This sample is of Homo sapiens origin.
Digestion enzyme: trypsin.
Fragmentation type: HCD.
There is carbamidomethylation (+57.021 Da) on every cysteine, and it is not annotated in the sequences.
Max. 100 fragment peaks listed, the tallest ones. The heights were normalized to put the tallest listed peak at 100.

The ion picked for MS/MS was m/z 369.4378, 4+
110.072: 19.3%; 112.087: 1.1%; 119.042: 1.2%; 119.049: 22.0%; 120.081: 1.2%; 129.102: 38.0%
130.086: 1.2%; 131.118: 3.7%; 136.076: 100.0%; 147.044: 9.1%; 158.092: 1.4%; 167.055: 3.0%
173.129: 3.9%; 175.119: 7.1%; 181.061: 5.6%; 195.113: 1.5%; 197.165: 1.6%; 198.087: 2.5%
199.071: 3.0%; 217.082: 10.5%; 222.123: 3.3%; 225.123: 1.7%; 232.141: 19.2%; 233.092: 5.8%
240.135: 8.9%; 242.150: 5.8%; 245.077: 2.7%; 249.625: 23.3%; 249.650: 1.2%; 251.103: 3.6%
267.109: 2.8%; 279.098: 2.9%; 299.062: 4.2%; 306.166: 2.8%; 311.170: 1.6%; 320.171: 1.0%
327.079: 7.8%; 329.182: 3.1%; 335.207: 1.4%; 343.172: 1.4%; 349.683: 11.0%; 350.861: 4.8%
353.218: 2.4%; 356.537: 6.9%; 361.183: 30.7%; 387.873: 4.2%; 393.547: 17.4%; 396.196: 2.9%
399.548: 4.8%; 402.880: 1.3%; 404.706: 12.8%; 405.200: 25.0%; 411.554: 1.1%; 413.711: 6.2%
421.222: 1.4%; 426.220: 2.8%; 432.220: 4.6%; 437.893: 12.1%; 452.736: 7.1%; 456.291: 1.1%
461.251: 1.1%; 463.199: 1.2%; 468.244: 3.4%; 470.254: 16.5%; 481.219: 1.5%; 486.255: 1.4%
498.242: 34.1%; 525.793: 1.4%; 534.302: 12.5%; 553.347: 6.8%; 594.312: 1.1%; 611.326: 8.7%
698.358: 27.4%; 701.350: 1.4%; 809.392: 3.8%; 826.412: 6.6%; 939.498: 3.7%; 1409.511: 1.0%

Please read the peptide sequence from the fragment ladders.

With a charge of 4+, the precursor at m/z 369.4378 amounts to 1473.722 Da as a neutral molecule.

From a start of water plus a proton (19.018), the y ions read from the C-terminal end:
y1 175.119: +156.101 = R
y2 232.141: +57.022 = G
y3 361.183: +129.042 = E
y4 498.242: +137.059 = H
y5 611.326: +113.084 = L/I
y6 698.358: +87.032 = S
y7 826.412: +128.054 = Q
y8 939.498: +113.086 = L/I
How far from the last y ion to MH+? 535.23 = a stretch that the mass alone does not identify

What the steps support is <535.23>LQSLHEGR; they leave the rest open. L = Leu or Ile.

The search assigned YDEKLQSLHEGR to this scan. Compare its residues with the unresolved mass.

YDEK weighs 535.228, for the gap of 535.23.
Peptide mass: 1473.721 Da (calculated).

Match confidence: near certain, 99%
Assignments: 110.072 is Imm-H, 112.087 is Imm-R-NH3, 136.076 is Imm-Y, 158.092 is y_1-NH3, 175.119 is y_1, 217.082 is DE-CO internal, 232.141 is y_2, 242.150 is LQ internal, 245.077 is DE internal, 249.625 is y_4^2, 251.103 is a_2, 267.109 is HE internal, 279.098 is b_2, 306.166 is y_5^2, 311.170 is LQS-H2O internal, 329.182 is LQS internal, 343.172 is y_3-H2O, 349.683 is y_6^2, 356.537 is y_9^3, 361.183 is y_3, 399.548 is y_10^3, 404.706 is y_7-H2O^2, 405.200 is y_7-NH3^2, 413.711 is y_7^2, 437.893 is y_11^3, 461.251 is y_8-H2O^2, 470.254 is y_8^2, 481.219 is y_4-NH3, 486.255 is DEKL internal, 498.242 is y_4, 525.793 is y_9-NH3^2, 534.302 is y_9^2, 611.326 is y_5, 698.358 is y_6, 809.392 is y_7-NH3, 826.412 is y_7, 939.498 is y_8